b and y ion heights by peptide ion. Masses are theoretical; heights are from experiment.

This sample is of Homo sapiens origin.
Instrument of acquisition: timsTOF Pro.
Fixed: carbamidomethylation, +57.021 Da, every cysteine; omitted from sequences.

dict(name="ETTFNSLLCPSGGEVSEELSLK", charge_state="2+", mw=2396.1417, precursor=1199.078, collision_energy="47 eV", mz_values=[347.229, 479.214, 680.289, 793.373, 805.430, 906.457, 1066.487, 1090.563, 1147.584, 1331.669, 1604.784], intensity_values=[999, 614, 561, 622, 596, 622, 535, 692, 394, 508, 491], annotation=["y_3", "b_4", "b_6", "b_7", "y_7", "b_8", "b_9", "y_10", "y_11", "y_13", "y_15"])

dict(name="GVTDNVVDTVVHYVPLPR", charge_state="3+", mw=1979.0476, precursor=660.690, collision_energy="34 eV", mz_values=[482.309, 487.215, 581.377, 648.359, 744.440, 747.427, 881.499, 912.486, 980.568], intensity_values=[540, 548, 429, 999, 577, 740, 340, 459, 229], annotation=["y_4", "b_5", "y_5", "y_11^2", "y_6", "y_13^2", "y_7", "y_16^2", "y_8"])

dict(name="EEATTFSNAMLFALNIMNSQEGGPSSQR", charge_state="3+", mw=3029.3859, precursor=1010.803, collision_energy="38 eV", mz_values=[303.178, 574.294, 631.316, 639.281, 688.337, 752.844, 809.386, 817.380, 844.905, 918.439, 945.438, 1032.470, 1082.446, 1146.513, 1195.530, 1277.554, 1413.635], intensity_values=[669, 699, 807, 953, 953, 607, 922, 622, 815, 868, 999, 500, 261, 707, 530, 292, 346], annotation=["y_2", "y_5", "y_6", "y_12^2", "y_7", "y_14^2", "y_15^2", "y_8", "y_16^2", "y_17^2", "y_9", "y_10", "b_10", "y_11", "b_11", "y_12", "b_13"])

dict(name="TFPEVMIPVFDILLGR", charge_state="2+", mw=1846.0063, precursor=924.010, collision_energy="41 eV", mz_values=[571.393, 574.287, 705.328, 818.412, 833.488, 1029.609, 1142.693, 1273.734, 1372.802, 1501.845], intensity_values=[406, 174, 490, 297, 535, 619, 999, 400, 155, 690], annotation=["y_5", "b_5", "b_6", "b_7", "y_7", "y_9", "y_10", "y_11", "y_12", "y_13"])